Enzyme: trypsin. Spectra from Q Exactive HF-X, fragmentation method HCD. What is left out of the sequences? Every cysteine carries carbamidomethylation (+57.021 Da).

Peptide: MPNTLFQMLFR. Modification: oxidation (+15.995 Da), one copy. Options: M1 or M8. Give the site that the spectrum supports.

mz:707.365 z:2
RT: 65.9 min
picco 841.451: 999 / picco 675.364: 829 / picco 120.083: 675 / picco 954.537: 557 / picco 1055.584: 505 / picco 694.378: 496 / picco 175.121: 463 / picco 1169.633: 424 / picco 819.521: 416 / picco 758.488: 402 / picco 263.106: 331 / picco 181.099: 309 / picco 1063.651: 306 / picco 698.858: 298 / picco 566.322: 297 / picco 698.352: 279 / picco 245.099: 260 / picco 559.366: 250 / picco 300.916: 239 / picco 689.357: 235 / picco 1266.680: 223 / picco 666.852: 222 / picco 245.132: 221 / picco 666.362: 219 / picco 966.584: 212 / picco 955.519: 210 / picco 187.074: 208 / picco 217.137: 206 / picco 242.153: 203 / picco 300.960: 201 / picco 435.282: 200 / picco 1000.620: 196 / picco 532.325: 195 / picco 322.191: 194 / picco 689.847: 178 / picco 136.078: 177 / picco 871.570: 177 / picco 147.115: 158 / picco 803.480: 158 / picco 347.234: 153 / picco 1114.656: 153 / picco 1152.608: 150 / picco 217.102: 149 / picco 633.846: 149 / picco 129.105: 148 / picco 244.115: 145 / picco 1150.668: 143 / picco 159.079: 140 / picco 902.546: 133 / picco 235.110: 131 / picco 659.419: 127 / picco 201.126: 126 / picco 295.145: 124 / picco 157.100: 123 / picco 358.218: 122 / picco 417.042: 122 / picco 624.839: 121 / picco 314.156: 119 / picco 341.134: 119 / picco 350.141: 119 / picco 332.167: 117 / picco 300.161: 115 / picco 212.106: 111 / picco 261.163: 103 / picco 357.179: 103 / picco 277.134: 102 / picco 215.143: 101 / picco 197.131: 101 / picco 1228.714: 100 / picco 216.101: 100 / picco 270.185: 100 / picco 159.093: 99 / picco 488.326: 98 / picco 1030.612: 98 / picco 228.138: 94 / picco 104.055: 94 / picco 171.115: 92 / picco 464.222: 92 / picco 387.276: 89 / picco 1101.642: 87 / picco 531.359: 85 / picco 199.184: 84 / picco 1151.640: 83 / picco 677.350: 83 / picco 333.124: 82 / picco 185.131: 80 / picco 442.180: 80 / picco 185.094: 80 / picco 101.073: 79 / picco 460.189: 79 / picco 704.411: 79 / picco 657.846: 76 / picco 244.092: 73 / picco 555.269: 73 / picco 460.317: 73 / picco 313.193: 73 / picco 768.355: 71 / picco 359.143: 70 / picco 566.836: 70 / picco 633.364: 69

The site is M1, that is, M[Oxidation]PNTLFQMLFR. Modification at M1 explains y6 at 841.451, y7 at 954.537 and y8 at 1055.584; modification at M8 does not.

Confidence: 99%
Peaks accounted for: 101.073 (imm(Q)); 104.055 (imm(M)); 120.083 (imm(F)); 175.121 (y1); 181.099 (b2-CH4SO); 217.102 (a2); 245.099 (b2); 295.145 (b3-CH4SO); 322.191 (y2); 341.134 (b3-H2O); 359.143 (b3); 435.282 (y3); 442.180 (b4-H2O); 460.189 (b4); 555.269 (b5-H2O); 566.322 (y4); 624.839 (y10-H2O++); 633.846 (y10++); 675.364 (parent-CH4SO++); 677.350 (y5-NH3); 694.378 (y5); 698.352 (parent-H2O++); 698.858 (parent-NH3++); 841.451 (y6); 954.537 (y7); 1055.584 (y8); 1152.608 (y9-NH3); 1169.633 (y9); 1266.680 (y10)
Likely co-fragmented peptide: AGLAAQVVAMIELK, 2+, precursor 707.42. Ions: 147.115 (y1); 242.153 (b3); 313.193 (b4); 704.411 (y6); 803.480 (y7); 902.546 (y8); 1030.612 (y9); 1101.642 (y10)